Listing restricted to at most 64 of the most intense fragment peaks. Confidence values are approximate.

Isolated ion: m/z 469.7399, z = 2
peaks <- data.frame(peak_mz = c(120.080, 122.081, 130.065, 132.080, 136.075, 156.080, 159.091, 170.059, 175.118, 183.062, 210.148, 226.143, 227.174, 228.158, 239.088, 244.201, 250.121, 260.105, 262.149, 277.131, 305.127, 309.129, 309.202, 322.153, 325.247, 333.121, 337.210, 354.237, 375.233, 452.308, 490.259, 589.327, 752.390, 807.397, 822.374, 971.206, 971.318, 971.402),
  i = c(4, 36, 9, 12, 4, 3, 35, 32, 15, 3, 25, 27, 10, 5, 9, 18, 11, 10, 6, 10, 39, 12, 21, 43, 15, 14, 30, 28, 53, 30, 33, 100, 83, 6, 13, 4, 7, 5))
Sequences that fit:
- WYVDLSR: 0.99
Calculated mass: 937.4658 Da | Error: -0.6 ppm | Share of listed intensity explained: 45% | Cleavages seen: 6 of 6 | Protein: H(+)-transporting two-sector ATPase (SS50377_11106, V6LVP9) | Taxon: Spironucleus salmonicida | Neutral mass: 937.465 Da | Order not shown by the fragments: none
Peak labels: 136.08: imm Y, 159.09: imm W, 175.12: y1, 262.15: y2, 322.15: a2, 375.23: y3, 490.26: y4, 589.33: y5, 752.39: y6

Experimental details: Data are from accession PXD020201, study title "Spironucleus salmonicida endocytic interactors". The sample was obtained from Spironucleus salmonicida. Recorded for this sample: extract: native anti-HA co-immunoprecipitation eluate. Proteins were subjected to digestion with trypsin. Run on Orbitrap Fusion Lumos.